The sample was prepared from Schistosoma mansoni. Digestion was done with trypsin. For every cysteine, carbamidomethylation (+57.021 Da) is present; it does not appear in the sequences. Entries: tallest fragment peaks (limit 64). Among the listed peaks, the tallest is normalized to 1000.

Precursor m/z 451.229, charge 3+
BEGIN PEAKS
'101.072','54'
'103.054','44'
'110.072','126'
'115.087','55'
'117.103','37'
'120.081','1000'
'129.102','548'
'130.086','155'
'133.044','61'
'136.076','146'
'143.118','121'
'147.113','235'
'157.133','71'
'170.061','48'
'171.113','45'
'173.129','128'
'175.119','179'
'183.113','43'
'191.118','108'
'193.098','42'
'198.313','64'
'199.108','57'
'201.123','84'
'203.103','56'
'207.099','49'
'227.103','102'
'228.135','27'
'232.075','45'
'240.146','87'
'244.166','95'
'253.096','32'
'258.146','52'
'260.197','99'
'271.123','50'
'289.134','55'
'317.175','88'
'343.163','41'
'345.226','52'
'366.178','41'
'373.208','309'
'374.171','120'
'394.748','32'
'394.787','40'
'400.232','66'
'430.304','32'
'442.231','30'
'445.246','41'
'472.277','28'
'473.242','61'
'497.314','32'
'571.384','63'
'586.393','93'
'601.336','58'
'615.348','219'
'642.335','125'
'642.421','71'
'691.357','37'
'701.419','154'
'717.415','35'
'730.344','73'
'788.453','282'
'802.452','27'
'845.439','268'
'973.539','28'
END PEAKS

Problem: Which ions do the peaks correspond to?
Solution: y1 +K 147.113, y3 +PE 373.208, y4 +V 472.277, y7 +PEF 845.439, y8 +K 973.539, y1-H2O 129.102, y1-NH3 130.086, y2-H2O 258.146, y5-H2O 601.336, a2 191.118, int. PEF 374.171, int. PEFV 473.242, immonium F 120.081, immonium C(cam) 133.044

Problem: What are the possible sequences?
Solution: FACKPEFVPEK
Confidence in the match: confident
Alternatives: none close

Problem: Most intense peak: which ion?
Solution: Ion: immonium F. m/z: 120.081. Corresponds to the immonium ion of phenylalanine.

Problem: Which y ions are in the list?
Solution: y1, y3, y4, y7 and y8.

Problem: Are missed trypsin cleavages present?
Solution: Zero.